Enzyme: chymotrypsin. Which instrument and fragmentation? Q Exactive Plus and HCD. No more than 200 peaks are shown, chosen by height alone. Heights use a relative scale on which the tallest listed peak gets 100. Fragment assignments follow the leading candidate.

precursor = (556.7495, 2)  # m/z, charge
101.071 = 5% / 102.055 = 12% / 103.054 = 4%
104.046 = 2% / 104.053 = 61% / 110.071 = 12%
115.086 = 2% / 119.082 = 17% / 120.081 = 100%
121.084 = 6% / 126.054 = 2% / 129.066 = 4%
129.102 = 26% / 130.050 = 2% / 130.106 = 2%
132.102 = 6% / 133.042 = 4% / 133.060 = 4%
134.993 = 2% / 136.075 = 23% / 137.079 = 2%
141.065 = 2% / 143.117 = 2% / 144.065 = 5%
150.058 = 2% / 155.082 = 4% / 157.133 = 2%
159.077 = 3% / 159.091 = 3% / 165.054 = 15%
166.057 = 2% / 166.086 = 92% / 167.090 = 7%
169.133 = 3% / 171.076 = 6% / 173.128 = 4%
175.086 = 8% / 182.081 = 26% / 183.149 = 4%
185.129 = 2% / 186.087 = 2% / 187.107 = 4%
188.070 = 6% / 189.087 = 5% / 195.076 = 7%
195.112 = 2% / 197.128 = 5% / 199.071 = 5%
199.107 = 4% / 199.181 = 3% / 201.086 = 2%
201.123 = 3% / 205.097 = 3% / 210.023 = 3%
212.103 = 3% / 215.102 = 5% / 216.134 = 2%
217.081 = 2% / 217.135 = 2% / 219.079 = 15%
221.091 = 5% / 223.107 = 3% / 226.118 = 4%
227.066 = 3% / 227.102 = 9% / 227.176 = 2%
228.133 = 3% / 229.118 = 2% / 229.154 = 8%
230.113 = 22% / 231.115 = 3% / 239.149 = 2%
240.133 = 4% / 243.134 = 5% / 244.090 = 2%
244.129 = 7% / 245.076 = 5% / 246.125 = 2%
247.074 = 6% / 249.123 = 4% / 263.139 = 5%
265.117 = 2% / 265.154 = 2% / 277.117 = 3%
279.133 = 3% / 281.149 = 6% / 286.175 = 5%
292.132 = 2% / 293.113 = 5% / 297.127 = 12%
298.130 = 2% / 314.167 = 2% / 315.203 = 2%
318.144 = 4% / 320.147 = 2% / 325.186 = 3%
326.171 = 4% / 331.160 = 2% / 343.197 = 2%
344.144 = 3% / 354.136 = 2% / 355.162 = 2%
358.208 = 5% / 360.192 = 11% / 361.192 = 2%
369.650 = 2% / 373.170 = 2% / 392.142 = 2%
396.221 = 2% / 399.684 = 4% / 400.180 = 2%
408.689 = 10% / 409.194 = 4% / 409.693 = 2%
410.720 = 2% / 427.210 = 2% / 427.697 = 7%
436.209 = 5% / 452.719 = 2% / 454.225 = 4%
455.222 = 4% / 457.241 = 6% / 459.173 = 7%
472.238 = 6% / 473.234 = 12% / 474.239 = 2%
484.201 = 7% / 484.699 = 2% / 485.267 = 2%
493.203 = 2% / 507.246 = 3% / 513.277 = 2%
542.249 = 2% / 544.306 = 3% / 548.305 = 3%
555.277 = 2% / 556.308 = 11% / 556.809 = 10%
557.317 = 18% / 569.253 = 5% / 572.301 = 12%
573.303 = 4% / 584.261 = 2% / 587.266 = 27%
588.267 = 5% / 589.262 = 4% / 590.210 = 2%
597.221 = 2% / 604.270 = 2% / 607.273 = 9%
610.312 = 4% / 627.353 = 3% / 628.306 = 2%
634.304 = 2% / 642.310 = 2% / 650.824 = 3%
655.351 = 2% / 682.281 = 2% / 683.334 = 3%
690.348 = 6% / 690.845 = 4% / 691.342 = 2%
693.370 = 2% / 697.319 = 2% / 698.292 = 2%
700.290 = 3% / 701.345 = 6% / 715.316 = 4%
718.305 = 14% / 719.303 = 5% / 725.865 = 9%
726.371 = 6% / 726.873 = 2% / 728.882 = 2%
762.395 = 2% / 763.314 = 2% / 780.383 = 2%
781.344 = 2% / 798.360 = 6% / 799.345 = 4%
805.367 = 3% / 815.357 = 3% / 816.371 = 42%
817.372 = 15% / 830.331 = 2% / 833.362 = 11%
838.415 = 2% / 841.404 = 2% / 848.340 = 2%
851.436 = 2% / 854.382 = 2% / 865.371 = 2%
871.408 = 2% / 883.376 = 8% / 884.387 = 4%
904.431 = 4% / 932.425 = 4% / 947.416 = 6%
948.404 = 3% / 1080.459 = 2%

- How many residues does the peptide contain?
  9 amino acid residues.

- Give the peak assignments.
  y1 +F = 166.086, y2 +M = 297.127, b2 +TQ = 230.113, b3 +K = 358.208, b4 +D = 473.234, b5 +V = 572.301, b6 +E = 701.345, b7 +D = 816.371, b7^2 = 408.689, b8 +M = 947.416, y7-H2O = 865.371, b2-H2O = 212.103, b4-H2O = 455.222, b6-H2O = 683.334, b7-H2O = 798.360, b7-NH3 = 799.345, b7-H2O^2 = 399.684, b7-NH3^2 = 400.180, a5 = 544.306, int. DV-CO = 187.107, int. VE-CO = 201.123, int. DV = 215.102, int. KD-CO = 216.134, int. ED-CO = 217.081, int. DM-CO = 219.079, int. ED-H2O = 227.066, int. VE = 229.118, int. KD = 244.129, int. ED = 245.076, int. DM = 247.074, int. KDV = 343.197, int. DVE = 344.144, int. DVED = 459.173, int. KDVE = 472.238, imm. Q = 101.071, imm. E = 102.055, imm. M = 104.053, imm. F = 120.081, imm. F isotope = 121.084, y1 isotope = 167.090, b2 isotope = 231.115, y2 isotope = 298.130, b7^2 isotope = 409.194, b7^2 2nd isotope = 409.693, b4 isotope = 474.239, b5 isotope = 573.303, b7 isotope = 817.372

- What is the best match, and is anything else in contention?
  TQKDVEDMF (confidence 0.99)